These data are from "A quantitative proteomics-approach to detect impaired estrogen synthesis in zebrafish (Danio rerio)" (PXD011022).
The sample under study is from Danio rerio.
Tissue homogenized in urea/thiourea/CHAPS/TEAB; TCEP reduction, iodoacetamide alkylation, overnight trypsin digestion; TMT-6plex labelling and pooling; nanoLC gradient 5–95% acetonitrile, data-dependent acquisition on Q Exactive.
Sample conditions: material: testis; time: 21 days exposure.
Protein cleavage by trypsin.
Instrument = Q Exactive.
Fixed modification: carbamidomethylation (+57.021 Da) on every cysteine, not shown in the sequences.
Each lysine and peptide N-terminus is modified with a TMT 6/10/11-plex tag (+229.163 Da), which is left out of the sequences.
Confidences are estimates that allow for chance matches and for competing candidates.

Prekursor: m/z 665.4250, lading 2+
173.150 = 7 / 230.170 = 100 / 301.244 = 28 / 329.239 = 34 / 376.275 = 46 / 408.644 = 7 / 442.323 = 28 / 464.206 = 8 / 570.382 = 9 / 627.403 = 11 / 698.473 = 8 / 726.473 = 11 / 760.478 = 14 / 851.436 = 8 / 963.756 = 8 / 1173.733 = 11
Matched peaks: y(1) (376.275), y(5) (760.478), b(1) (329.239), b(2) (442.323), b(3) (570.382), b(4) (627.403), b(5) (726.473), a(1) (301.244), a(5) (698.473), whole tag (230.170)
Putative peptide: VLQGVLDK 99%
PTMs: only the fixed ones
Formula: C55[13C]8H110N12[15N]2O16
Monoisotopic mass: 1328.8433 Da
Precursor mass error: -5.9 ppm
From protein: Fibrinogen beta chain (fgb, Q6NYE1)
Location: 192-199
Organism: Danio rerio
Residues whose order the peaks leave open: L6-D7